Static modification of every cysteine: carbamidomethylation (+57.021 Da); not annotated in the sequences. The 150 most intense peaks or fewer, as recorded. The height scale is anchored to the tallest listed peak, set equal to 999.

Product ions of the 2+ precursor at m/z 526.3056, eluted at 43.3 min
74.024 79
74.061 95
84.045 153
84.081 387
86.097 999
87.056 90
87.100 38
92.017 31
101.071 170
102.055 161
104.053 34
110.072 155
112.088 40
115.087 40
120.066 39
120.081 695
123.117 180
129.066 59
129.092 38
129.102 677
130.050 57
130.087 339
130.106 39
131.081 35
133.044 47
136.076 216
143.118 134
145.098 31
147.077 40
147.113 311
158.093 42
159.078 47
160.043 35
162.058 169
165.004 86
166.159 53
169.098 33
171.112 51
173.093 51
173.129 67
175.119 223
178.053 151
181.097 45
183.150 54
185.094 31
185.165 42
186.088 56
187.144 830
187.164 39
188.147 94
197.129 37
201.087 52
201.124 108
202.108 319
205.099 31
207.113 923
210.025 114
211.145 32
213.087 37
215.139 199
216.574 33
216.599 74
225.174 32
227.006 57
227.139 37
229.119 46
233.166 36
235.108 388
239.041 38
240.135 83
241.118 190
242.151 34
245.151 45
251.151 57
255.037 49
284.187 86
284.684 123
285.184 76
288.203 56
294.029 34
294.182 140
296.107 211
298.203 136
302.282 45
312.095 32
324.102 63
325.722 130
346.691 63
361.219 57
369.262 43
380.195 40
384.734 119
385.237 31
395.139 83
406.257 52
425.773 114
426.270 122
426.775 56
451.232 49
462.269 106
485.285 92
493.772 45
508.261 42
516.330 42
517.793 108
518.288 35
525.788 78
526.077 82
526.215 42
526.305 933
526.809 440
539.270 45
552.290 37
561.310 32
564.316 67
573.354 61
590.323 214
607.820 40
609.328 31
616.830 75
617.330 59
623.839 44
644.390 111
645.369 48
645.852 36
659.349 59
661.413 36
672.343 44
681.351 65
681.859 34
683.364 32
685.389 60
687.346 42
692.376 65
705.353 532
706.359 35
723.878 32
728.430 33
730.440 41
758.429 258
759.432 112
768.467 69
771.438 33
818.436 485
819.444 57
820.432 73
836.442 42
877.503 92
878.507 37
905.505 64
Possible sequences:
* RLVFGANFK - 0.99
Elemental formula: C50H78N14O11
Precursor error: -0.8 ppm
Backbone bonds with an ion: 6 of 8
Source protein: Uncharacterized protein (Esi_0061_0046, D8LQX8)
Protein's organism: Ectocarpus siliculosus
Precursor neutral mass: 1050.597 Da
Order taken from the database: R1-V3
Explained peaks: y_1 = 147.113 | y_2 = 294.182 | y_4(2+) = 240.135 | b_3 = 369.262 | b_4 = 516.330 | b_5 = 573.354 | b_6 = 644.390 | b_7 = 758.429 | b_8 = 905.505 | y_1-H2O = 129.102 | y_1-NH3 = 130.087 | a_7 = 730.440 | a_8 = 877.503 | prec-NH3(2+) = 517.793 | prec(2+) = 526.305 | K-NH3 immonium = 84.081 | L/I immonium = 86.097 | N immonium = 87.056 | R-NH3 immonium = 112.088 | F immonium = 120.081 | L/I immonium iso1 = 87.100 | y_1-H2O iso1 = 130.106 | prec(2+) iso1 = 526.809 | b_7 iso1 = 759.432 | a_8 iso1 = 878.507

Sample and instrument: The sample originates from Ectocarpus siliculosus. The sample: strain: Ec32; material: histones from isolated nuclei; extract: acid-extracted histones, SDS-PAGE gel band, protease digest. Digested with trypsin. Instrument = Q Exactive HF-X; fragmentation = HCD.